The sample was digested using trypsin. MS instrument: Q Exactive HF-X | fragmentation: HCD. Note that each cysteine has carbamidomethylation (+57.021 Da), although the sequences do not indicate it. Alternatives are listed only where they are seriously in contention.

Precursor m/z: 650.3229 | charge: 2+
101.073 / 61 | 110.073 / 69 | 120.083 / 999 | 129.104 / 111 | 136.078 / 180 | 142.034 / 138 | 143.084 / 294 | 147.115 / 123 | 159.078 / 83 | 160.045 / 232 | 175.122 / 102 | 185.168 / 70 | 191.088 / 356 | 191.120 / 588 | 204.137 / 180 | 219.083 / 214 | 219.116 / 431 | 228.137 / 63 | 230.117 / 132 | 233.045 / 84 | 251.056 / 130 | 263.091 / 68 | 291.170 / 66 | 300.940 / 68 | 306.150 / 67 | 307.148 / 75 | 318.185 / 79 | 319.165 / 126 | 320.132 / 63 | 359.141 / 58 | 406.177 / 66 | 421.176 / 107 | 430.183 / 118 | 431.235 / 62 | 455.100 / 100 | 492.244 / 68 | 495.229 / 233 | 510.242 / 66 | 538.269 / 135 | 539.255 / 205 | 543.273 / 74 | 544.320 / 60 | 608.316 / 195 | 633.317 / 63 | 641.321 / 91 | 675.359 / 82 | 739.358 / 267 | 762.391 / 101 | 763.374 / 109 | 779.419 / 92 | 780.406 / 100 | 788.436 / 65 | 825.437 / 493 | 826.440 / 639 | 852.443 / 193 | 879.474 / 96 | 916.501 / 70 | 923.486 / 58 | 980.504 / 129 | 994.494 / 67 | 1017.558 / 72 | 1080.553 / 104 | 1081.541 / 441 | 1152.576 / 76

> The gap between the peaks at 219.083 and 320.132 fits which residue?
The peaks are 101.049 apart, matching threonine (T) with residue mass 101.048.

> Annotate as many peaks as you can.
147.115 = y1, 204.137 = y2, 291.170 = y3, 495.229 = y5, 608.316 = y6, 739.358 = y7, 852.443 = y8, 923.486 = y9, 980.504 = y10, 219.083 = b2, 320.132 = b3, 129.104 = y1-H2O, 544.320 = y6-CH4SO, 675.359 = y7-CH4SO, 916.501 = y10-CH4SO, 1017.558 = y11-CH4SO, 359.141 = b4-H2O, 430.183 = b5-H2O, 543.273 = b6-H2O, 191.088 = a2, 230.117 = int. TGA

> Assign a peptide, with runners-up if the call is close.
SMTGALMLGM(ox)SGK (highly likely, 90%)

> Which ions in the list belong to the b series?
b2 and b3.